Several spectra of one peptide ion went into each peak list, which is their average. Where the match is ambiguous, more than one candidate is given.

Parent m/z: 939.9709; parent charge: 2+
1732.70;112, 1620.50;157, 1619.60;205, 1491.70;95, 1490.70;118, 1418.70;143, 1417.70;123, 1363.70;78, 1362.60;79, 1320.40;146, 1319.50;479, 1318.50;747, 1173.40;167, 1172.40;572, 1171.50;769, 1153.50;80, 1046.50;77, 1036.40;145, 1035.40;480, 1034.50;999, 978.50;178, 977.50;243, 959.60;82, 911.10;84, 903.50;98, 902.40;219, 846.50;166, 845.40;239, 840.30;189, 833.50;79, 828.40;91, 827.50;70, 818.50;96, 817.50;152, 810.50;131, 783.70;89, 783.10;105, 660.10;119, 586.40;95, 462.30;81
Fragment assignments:
m/z 833.50: y8
m/z 977.50: y10 +GS
m/z 1034.50: y11 +G
m/z 1171.50: y12 +H
m/z 586.40: y12(2+)
m/z 1318.50: y13 +F
m/z 660.10: y13(2+)
m/z 1417.70: y14 +V
m/z 783.10: y15(2+) +F
m/z 462.30: b4
m/z 845.40: b7 +VFH
m/z 902.40: b8 +G
m/z 1046.50: b10 +GS
m/z 1362.60: b14
m/z 1490.70: b15 +Q
m/z 1619.60: b16 +E
m/z 810.50: b16(2+)
m/z 1732.70: b17 +I
m/z 1153.50: y12-18
m/z 827.50: b7-18
m/z 828.40: b7-17
m/z 817.50: a7
m/z 846.50: b7 iso1
m/z 903.50: b8 iso1
m/z 978.50: y10 iso1
m/z 1035.40: y11 iso1
m/z 1172.40: y12 iso1
m/z 1319.50: y13 iso1
m/z 1363.70: b14 iso1
m/z 1491.70: b15 iso1
m/z 1620.50: b16 iso1
Interpretation: SLNFVFHGGSGSTAQEIK (99%)
Elemental formula: C83H127N23O27 | Theoretical neutral mass: 1877.9272 Da | Species: Escherichia coli

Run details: This sample is of Escherichia coli origin. Fragmentation = CID. MS2 resolution: low (0.5 m/z tolerance).